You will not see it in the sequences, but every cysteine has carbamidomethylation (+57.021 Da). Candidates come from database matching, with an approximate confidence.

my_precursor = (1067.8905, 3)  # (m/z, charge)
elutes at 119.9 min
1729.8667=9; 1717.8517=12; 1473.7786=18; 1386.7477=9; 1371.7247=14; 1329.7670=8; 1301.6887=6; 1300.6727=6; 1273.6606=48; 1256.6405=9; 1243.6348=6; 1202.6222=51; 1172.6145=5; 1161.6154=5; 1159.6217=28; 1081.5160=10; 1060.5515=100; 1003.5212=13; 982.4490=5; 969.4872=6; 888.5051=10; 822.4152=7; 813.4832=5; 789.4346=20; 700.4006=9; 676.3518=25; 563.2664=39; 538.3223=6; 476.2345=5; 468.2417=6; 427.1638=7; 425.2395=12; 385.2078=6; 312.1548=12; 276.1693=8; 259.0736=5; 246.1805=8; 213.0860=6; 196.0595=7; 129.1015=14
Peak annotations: y1-H2O 129.1015; internal-PD 213.0860; y2 246.1805; b2 276.1693; internal-PDV 312.1548; internal-GDVL 385.2078; internal-PDVI 425.2395; y4 476.2345; internal-PDVII 538.3223; y5 563.2664; y6 676.3518; b6 700.4006; y7 789.4346; b7 813.4832; y8 888.5051; y9 1003.5212; y10 1060.5515; y11 1159.6217; y12-NH3 1256.6405; y12 1273.6606; b13 1300.6727; b14 1371.7247; y13 1386.7477; y14 1473.7786; y16 1717.8517
Best match: FKPDVIINTGSAGALDESLNVGDVLISDDVK, 50% / FKPDVIINTGSAGALDESLNVGDVIISDDVK, 50%
Observed mass: 3200.650 Da

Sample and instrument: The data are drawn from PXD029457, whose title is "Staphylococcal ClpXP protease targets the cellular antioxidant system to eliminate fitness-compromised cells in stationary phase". This sample is of Staphylococcus aureus origin. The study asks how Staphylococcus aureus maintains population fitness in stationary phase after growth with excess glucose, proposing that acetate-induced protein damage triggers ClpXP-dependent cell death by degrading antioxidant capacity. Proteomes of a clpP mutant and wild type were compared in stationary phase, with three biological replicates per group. The digest was prepared with trypsin. MS/MS acquired on Orbitrap Fusion Lumos.